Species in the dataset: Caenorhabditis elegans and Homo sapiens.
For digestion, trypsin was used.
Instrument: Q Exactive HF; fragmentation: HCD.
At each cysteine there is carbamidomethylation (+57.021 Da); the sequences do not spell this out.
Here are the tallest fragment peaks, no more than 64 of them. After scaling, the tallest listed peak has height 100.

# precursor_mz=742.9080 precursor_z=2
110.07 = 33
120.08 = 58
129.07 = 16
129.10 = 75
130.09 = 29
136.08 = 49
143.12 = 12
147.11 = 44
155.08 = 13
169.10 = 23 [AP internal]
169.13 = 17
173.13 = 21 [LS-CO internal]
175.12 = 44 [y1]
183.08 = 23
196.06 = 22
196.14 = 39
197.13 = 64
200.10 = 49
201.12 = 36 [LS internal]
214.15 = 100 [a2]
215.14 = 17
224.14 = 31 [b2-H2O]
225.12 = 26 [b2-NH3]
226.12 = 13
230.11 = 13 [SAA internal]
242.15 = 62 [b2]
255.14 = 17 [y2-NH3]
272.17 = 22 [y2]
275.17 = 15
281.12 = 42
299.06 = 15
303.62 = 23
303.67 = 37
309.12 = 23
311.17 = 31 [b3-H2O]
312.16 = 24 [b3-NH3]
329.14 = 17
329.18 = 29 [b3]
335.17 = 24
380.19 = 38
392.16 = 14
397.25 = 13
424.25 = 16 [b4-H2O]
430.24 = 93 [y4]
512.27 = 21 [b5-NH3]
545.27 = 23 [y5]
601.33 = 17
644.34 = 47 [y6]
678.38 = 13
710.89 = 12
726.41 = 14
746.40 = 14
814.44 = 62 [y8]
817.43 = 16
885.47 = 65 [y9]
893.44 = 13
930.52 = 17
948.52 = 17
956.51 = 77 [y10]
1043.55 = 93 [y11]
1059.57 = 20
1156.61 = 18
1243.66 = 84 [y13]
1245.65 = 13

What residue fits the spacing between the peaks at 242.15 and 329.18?
The spacing comes out at 87.03. That corresponds to serine (S), residue mass 87.03.

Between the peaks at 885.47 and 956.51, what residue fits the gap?
A gap of 71.04 fits alanine (A), residue mass 71.04.

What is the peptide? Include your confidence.
QLSLSAAAVVDSAPR
Chance of being right: 99%
Close rivals: n/a

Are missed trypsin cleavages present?
The peptide contains none.